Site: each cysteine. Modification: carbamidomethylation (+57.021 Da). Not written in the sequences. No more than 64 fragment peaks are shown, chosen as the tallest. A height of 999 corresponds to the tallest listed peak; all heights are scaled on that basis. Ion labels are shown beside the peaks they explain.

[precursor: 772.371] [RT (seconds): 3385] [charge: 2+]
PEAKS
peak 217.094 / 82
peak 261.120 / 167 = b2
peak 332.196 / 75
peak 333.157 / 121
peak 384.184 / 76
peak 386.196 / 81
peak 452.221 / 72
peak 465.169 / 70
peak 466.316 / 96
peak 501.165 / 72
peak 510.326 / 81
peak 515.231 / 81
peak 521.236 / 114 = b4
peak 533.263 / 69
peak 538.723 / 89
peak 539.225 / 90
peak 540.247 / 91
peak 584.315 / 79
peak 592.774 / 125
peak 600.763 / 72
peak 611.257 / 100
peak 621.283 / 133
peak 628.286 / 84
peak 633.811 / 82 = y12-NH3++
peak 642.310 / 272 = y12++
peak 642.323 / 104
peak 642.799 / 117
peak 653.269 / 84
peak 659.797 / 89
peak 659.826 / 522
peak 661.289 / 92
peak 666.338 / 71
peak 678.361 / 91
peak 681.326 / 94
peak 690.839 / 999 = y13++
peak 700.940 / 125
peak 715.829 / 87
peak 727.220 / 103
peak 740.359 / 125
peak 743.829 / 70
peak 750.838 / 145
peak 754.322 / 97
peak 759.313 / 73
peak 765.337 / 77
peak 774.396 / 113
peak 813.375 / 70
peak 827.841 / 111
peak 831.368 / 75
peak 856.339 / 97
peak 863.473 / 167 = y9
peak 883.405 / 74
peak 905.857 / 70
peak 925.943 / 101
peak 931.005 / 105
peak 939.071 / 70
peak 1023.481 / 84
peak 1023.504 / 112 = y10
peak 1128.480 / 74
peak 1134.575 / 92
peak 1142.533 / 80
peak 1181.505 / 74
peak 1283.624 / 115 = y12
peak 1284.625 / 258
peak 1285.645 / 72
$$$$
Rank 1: YPPYCGGGGFLLSR
Confidence: highly likely, 90%
PTMs: only the fixed ones; Chemical formula: C71H102N18O19S; Theoretical neutral mass: 1542.7289 Da; Share of listed intensity explained: 26%; Bond coverage: 4 of 13; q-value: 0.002; Protein match: N-acetyllactosaminide beta-1,3-N-acetylglucosaminyltransferase 3 (B3GNT3, Q9Y2A9); Protein positions: 264-277; Organism: Homo sapiens; Residues the ladder does not order: P3-Y4, G6-R14

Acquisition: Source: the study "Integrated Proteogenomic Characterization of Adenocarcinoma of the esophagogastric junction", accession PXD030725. Sample origin: Homo sapiens. Sample details: material: esophagogastric junction tissue. The digesting enzyme was trypsin. Mass spectrometer used: autoflex.